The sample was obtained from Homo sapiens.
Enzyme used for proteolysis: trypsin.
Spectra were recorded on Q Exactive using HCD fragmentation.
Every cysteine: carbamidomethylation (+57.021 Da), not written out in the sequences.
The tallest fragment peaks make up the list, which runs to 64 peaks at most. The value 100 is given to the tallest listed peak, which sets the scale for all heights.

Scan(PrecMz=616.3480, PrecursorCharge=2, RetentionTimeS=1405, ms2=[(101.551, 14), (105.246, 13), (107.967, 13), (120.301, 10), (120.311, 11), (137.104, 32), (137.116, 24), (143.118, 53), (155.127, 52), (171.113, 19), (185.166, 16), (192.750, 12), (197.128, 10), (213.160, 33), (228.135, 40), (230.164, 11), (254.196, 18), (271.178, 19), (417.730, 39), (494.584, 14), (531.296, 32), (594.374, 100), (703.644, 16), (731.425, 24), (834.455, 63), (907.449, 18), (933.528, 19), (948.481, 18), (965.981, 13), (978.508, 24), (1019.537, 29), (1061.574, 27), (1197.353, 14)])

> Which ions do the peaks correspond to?
y1: 155.127
y2: 254.196
y6: 594.374
y7: 731.425
y9: 933.528
y11: 1061.574
y11++: 531.296
b2: 171.113
b3: 228.135
b10: 907.449
b11: 978.508
y1-H2O: 137.116
a2: 143.118

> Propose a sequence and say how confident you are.
GLGATTHPTAAVK[Label:13C(6)15N(2)] (prob. 0.99)